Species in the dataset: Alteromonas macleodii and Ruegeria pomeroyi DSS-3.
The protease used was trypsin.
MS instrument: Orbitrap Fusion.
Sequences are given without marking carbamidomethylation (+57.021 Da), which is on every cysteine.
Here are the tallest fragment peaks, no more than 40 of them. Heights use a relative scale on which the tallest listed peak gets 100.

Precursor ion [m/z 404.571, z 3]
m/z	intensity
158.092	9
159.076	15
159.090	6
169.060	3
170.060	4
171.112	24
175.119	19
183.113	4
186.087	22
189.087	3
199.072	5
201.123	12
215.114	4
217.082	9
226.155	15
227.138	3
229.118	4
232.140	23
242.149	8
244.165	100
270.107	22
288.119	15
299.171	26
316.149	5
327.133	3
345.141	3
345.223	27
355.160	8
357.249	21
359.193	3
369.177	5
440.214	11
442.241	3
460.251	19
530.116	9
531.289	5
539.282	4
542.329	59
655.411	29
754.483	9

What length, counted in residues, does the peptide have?
It contains 12 residues.

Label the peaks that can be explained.
244.165 y2; 357.249 y3; 542.329 y5; 655.411 y6; 754.483 y7; 171.112 b2; 242.149 b3; 226.155 y2-18; 227.138 y2-17; 440.214 b5-18; 539.282 b6-18; 158.092 internal-GQ-28; 159.076 internal-AS; 186.087 internal-GQ; 189.087 internal-SE-28; 199.072 internal-SE-18; 201.123 internal-EV-28; 217.082 internal-SE; 229.118 internal-EV; 270.107 internal-ASE-18; 288.119 internal-ASE; 299.171 internal-LGQ; 316.149 internal-SEV

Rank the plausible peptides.
GIASEVLGQLPK (confidence 99%)

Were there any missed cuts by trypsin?
The peptide contains none.